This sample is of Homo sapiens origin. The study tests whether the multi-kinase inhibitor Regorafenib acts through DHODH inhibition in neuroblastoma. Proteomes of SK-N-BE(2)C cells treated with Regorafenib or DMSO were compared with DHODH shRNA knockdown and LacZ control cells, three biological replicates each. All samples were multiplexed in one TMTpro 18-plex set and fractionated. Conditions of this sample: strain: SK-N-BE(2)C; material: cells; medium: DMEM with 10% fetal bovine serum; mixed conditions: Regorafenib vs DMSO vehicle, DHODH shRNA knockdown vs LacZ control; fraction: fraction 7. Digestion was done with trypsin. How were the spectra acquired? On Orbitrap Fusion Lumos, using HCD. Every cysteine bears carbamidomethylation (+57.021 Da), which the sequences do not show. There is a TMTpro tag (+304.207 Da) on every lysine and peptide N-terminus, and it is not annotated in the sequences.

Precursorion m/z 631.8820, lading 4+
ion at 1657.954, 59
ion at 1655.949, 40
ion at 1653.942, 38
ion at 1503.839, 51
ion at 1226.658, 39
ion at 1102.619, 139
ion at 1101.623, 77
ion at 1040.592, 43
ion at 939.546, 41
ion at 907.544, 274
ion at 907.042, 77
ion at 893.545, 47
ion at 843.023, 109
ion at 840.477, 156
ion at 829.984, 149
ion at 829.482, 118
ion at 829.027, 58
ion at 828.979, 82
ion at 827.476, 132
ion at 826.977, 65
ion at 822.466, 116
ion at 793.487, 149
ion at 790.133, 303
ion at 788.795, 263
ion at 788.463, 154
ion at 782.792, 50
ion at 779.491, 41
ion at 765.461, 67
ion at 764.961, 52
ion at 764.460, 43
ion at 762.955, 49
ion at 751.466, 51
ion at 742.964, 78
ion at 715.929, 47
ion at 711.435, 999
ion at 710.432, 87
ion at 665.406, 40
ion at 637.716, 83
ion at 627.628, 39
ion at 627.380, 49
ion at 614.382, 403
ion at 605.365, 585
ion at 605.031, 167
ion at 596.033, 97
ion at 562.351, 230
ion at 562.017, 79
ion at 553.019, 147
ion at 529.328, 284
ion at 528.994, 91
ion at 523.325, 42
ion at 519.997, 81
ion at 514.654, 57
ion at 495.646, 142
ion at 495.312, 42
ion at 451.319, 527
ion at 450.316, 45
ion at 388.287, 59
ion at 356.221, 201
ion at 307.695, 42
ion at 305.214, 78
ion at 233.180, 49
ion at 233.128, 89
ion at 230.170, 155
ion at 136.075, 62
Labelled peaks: 451.319 y1 | 614.382 y2 | 307.695 y2++ | 711.435 y3 | 356.221 y3++ | 840.477 y4 | 939.546 y5 | 1040.592 y6 | 1226.658 y8 | 742.964 b5++ | 495.646 b5+++ | 793.487 b6++ | 529.328 b6+++ | 843.023 b7++ | 562.351 b7+++ | 907.544 b8++ | 605.365 b8+++ | 637.716 b9+++ | 822.466 y4-H2O | 627.380 precursor-H2O++++ | 627.628 precursor-NH3++++ | 136.075 imm. Y | 305.214 whole tag
Candidate sequences:
- KKEGETVEPYK | 99%
Mods: only the fixed ones; Elemental formula: C90[13C]28H194N18[15N]8O32; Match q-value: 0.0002; Protein: ATP-dependent RNA helicase A (DHX9, Q08211); Taxon: Homo sapiens; Order taken from the database: K1-E3, G4-E5